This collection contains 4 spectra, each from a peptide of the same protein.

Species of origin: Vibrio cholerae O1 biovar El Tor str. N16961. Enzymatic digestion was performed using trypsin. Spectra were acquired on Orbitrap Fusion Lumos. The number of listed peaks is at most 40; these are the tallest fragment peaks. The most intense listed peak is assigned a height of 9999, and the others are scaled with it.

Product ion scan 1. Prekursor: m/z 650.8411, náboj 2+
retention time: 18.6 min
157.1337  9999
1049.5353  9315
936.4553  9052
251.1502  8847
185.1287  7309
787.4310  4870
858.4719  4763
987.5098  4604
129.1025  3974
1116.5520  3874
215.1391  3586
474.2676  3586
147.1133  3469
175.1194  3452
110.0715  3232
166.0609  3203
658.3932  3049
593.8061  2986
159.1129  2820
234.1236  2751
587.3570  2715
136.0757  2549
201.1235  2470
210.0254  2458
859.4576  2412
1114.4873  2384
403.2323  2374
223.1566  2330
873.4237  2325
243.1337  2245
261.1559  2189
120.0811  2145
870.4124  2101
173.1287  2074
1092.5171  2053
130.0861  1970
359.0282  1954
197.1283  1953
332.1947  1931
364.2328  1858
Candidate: ALEEAEALAAANK - near certain
Labelled peaks: 129.1025 -> y1-H2O+; 130.0861 -> y1-NH3+; 147.1133 -> y1+; 157.1337 -> a2+; 185.1287 -> b2+; 261.1559 -> y2+; 332.1947 -> y3+; 403.2323 -> y4+; 474.2676 -> y5+; 587.3570 -> y6+; 658.3932 -> y7+; 787.4310 -> y8+; 858.4719 -> y9+; 987.5098 -> y10+; 1116.5520 -> y11+

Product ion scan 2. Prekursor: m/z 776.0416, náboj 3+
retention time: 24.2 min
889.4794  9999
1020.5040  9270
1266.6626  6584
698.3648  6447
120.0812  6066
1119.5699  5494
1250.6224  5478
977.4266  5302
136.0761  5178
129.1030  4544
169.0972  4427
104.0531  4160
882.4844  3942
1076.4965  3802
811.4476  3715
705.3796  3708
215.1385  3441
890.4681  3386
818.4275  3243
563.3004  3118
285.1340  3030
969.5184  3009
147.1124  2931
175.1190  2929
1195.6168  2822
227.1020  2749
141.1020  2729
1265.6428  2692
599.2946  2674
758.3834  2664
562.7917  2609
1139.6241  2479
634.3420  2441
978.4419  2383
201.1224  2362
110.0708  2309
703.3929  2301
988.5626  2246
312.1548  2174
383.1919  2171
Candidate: APVDAFFDNVMVMADDEALKK - near certain
Labelled peaks: 104.0531 -> Imm-M; 120.0812 -> Imm-F; 129.1030 -> y1-H2O+; 141.1020 -> a2+; 147.1124 -> y1+; 169.0972 -> b2+; 312.1548 -> int. PVD; 383.1919 -> b4+; 703.3929 -> y6+; 818.4275 -> y7+; 889.4794 -> y8+; 977.4266 -> b9+; 1020.5040 -> y9+; 1076.4965 -> b10+; 1119.5699 -> y10+; 1250.6224 -> y11+
Another precursor seems to contribute: HVYAQVIAANGSEVIAAASTVEK [z=3] - 563.3004 -> y5+; 599.2946 -> b5+; 634.3420 -> y6+; 698.3648 -> b6+; 705.3796 -> y7+; 811.4476 -> b7+; 882.4844 -> b8+; 988.5626 -> y10+

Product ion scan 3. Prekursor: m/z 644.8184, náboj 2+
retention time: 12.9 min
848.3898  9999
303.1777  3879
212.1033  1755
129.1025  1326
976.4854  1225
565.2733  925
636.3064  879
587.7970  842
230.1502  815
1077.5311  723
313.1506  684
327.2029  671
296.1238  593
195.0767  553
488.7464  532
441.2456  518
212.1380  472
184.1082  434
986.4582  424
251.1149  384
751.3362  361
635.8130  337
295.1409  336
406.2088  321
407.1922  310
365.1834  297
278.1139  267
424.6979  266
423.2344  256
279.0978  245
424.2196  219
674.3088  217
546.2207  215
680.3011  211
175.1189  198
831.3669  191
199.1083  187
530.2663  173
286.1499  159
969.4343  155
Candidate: NPTKPADFDQR - near certain
Labelled peaks: 175.1189 -> y1+; 184.1082 -> a2+; 195.0767 -> b2-NH3+; 199.1083 -> int. PT; 212.1033 -> b2+; 212.1380 -> int. TK-H2O; 230.1502 -> int. TK; 286.1499 -> y2-NH3+; 295.1409 -> b3-H2O+; 296.1238 -> b3-NH3+; 303.1777 -> y2+; 313.1506 -> b3+; 327.2029 -> int. PTK; 423.2344 -> b4-H2O+; 424.2196 -> b4-NH3+; 424.6979 -> y7++; 441.2456 -> b4+; 488.7464 -> y8++; 530.2663 -> y9-H2O++; 546.2207 -> int. PADFD; 565.2733 -> y4+; 587.7970 -> y10++; 635.8130 -> p-H2O++; 636.3064 -> p-NH3++; 680.3011 -> y5+; 751.3362 -> y6+; 831.3669 -> y7-NH3+; 848.3898 -> y7+; 969.4343 -> b9-NH3+; 976.4854 -> y8+; 986.4582 -> b9+; 1077.5311 -> y9+

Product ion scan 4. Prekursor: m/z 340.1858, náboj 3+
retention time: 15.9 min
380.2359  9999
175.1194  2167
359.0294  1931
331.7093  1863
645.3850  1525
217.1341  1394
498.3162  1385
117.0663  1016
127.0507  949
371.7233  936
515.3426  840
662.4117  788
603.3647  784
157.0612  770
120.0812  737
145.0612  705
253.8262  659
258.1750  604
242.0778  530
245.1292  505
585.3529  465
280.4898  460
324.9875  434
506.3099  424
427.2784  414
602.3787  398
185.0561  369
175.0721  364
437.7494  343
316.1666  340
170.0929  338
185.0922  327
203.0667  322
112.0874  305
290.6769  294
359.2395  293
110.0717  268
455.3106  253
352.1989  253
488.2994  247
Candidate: GSDPFALRR - near certain
Labelled peaks: 112.0874 -> Imm-R-NH3; 117.0663 -> a2+; 120.0812 -> Imm-F; 127.0507 -> b2-H2O+; 145.0612 -> b2+; 175.0721 -> int. SD-CO; 175.1194 -> y1+; 185.0561 -> int. SD-H2O; 203.0667 -> int. SD; 217.1341 -> int. PF-CO; 242.0778 -> b3-H2O+; 245.1292 -> int. PF; 253.8262 -> y6+++; 258.1750 -> y4++; 316.1666 -> int. PFA; 331.7093 -> y5++; 371.7233 -> y6-NH3++; 380.2359 -> y6++; 427.2784 -> y3-NH3+; 437.7494 -> y7++; 488.2994 -> int. FALR; 498.3162 -> y4-NH3+; 515.3426 -> y4+; 585.3529 -> int. PFALR; 645.3850 -> y5-NH3+; 662.4117 -> y5+

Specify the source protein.
Glycine--tRNA ligase beta subunit (glyS, Q9KVW8).

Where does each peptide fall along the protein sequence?
GSDPFALRR (472-480), NPTKPADFDQR (551-561), ALEEAEALAAANK (570-582), APVDAFFDNVMVMADDEALKK (644-664).

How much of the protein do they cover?
The sequence coverage is 54 of 688 residues, equal to 8%.